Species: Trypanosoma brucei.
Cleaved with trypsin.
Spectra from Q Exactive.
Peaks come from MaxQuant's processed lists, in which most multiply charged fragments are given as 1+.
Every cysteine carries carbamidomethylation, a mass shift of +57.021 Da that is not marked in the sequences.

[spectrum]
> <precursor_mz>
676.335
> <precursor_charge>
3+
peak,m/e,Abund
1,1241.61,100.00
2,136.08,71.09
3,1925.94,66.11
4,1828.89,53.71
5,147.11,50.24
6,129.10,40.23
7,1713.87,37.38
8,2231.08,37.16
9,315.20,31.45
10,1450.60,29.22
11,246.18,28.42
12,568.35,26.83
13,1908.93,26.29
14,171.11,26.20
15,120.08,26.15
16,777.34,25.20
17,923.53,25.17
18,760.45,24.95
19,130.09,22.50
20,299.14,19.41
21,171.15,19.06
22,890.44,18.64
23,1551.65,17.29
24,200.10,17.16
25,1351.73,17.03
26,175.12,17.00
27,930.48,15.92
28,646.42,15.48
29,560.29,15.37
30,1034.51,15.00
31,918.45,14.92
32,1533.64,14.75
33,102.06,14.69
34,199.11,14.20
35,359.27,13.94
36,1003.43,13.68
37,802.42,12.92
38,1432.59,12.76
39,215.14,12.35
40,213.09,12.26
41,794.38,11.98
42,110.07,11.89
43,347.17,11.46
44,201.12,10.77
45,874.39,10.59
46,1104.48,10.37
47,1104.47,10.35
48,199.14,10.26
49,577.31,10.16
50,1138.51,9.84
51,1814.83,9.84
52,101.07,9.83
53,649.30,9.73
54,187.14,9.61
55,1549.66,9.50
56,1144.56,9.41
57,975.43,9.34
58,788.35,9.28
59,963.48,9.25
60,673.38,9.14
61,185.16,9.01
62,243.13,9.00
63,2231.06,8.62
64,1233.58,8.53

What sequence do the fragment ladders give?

The precursor at m/z 676.335, charge 3+, has a neutral mass of 2025.983 Da.

Stepping through the y ions from the C-terminus, beginning from water plus a proton (19.018):
y1 147.11: +128.09 = K
y2 246.18: +99.07 = V
y3 359.27: +113.09 = L/I
y ion 646.42: +287.15 = a mass that would fit M + R
y ion 760.45: +114.03 = N
y ion 923.53: +163.08 = Y
y ion 1713.87: +790.34 = a gap (residues unknown)
y ion 1828.89: +115.02 = D
y ion 1925.94: +97.05 = P
Remainder from the last y ion to MH+: 101.05 = T

b series, read from the N-terminus, beginning at a proton (1.007):
b2 199.11: +198.10 = a mass that would fit P + T
b ion 777.34: +578.23 = a gap (residues unknown)
b ion 874.39: +97.05 = P
b ion 975.43: +101.04 = T
b ion 1104.48: +129.05 = E

Across the two ladders, b 777.34 to the complement of y 1713.87: 463.21 = a gap (residues unknown)

The steps fix TPD<gap 463.21>PTEYN<gap 287.15>LVK, where a mass stands for residues that they leave open. Read L as L or I.

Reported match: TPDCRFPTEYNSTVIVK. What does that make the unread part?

463.21 = C[Carbamidomethyl]RF (calculated 463.200)
287.15 = STV (calculated 287.148)
The peptide's calculated mass is 2025.983 Da.

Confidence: firm
Identified fragments: 102.06: immonium E, 120.08: immonium F, 129.10: y1-H2O, 130.09: y1-NH3, 136.08: immonium Y, 147.11: y1, 171.11: a2, 199.11: b2, 201.12: internal-TV, 213.09: internal-PD, 246.18: y2, 315.20: y6-NH3++, 359.27: y3, 577.31: y10++, 646.42: y6, 760.45: y7, 777.34: b6, 874.39: b7, 923.53: y8, 963.48: y16++, 975.43: b8, 1104.48: b9, 1450.60: b12-H2O, 1551.65: b13-H2O, 1713.87: y14, 1828.89: y15, 1908.93: y16-NH3, 1925.94: y16